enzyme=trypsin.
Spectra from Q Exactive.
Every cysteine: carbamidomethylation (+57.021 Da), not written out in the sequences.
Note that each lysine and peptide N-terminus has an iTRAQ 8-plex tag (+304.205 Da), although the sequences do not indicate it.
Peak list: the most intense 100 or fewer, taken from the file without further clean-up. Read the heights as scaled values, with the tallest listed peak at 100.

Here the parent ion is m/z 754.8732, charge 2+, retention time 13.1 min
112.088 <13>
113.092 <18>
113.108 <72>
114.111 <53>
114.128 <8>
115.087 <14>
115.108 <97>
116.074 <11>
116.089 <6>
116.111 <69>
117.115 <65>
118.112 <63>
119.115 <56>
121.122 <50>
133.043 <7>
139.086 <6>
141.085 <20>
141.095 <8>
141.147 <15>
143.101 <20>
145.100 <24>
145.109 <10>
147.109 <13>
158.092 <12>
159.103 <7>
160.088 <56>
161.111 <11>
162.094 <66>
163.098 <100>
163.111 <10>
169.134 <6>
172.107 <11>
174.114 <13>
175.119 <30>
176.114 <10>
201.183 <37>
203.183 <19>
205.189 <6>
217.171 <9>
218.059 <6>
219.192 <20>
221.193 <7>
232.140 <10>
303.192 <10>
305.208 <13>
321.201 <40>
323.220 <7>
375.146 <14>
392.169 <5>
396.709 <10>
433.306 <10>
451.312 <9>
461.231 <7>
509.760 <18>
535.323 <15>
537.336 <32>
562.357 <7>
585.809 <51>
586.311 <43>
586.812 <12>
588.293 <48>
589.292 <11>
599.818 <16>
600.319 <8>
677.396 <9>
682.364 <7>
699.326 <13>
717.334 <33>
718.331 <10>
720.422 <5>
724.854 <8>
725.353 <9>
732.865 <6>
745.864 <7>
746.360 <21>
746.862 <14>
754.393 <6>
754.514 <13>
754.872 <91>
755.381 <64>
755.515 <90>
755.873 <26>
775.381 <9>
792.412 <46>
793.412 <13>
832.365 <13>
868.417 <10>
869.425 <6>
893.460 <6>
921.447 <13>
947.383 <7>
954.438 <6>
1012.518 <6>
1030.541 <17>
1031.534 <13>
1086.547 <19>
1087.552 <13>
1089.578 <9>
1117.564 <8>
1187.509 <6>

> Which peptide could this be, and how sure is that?
TRDDEPVCGR
Assignment confidence: 0.99

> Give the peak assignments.
175.12 y1 +R, 232.14 y2 +G, 392.17 y3 +C, 588.29 y5 +PV, 717.33 y6 +E, 832.37 y7 +D, 947.38 y8 +D, 562.36 b2 +TR, 677.40 b3 +D, 792.41 b4 +D, 921.45 b5 +E, 461.23 b5++, 509.76 b6++ +P, 1117.56 b7 +V, 158.09 y1-NH3, 375.15 y3-NH3, 699.33 y6-H2O, 775.38 b4-NH3, 893.46 a5, 1089.58 a7, 745.86 p-H2O++, 746.36 p-NH3++, 754.87 p++, 112.09 imm(R-NH3), 133.04 imm(C(cam)), 113.11 tag reporter, 114.11 tag reporter, 115.11 tag reporter, 116.11 tag reporter, 117.12 tag reporter, 118.11 tag reporter, 119.12 tag reporter, 121.12 tag reporter, 589.29 y5 iso1, 746.86 p-NH3++ iso1, 793.41 b4 iso1

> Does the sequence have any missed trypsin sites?
The peptide has 1, after R2.

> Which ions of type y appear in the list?
y1, y2, y3, y5, y6, y7 and y8.

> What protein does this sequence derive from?
Adipocyte plasma membrane-associated protein (APMAP, Q9HDC9), residues 142 to 151.

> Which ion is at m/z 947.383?
Peak m/z 947.383 -> y8: the last 8 residues (DDEPVCGR), charge 1+.